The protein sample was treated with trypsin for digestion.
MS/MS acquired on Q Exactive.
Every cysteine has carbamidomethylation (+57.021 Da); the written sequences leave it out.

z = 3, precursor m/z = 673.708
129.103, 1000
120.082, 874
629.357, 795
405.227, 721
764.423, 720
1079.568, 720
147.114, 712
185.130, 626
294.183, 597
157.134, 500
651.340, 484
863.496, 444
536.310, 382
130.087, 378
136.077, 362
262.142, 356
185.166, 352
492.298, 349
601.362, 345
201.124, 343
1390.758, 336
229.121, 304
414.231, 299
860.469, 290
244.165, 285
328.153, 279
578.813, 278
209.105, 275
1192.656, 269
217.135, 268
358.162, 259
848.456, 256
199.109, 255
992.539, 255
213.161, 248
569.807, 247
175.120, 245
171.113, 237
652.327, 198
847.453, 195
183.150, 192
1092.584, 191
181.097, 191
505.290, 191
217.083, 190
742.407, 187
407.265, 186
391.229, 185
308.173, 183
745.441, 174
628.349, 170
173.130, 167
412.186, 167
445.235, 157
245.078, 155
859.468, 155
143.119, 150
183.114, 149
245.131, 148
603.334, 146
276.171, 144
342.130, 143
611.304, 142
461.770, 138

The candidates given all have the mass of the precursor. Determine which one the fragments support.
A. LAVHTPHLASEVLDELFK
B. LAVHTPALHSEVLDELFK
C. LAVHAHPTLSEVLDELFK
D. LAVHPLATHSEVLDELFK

Option C.

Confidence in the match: confident
Peak identities: 120.082 [F immonium], 129.103 [y(1)-18], 130.087 [y(1)-17], 143.119 [internal AV-28], 147.114 [y(1)], 157.134 [a(2)], 171.113 [internal AV], 173.130 [internal LS-28], 181.097 [internal PT-18], 183.114 [internal LS-18], 185.130 [b(2)], 185.166 [internal VL-28], 199.109 [internal PT], 201.124 [internal LS], 209.105 [internal HA], 213.161 [internal VL], 217.083 [internal SE], 229.121 [internal EV], 245.078 [internal DE], 276.171 [y(2)-18], 294.183 [y(2)], 308.173 [internal AVH], 358.162 [internal LDE], 405.227 [b(8)-18^2+], 407.265 [y(3)], 414.231 [b(8)^2+], 445.235 [internal VHAH], 461.770 [b(9)-18^2+], 492.298 [b(5)], 505.290 [b(10)-18^2+], 536.310 [y(4)], 569.807 [b(11)-18^2+], 578.813 [b(11)^2+], 601.362 [a(6)], 628.349 [b(12)^2+], 629.357 [b(6)], 651.340 [y(5)], 742.407 [b(14)^2+], 764.423 [y(6)], 863.496 [y(7)], 992.539 [y(8)], 1079.568 [y(9)], 1192.656 [y(10)], 1390.758 [y(12)]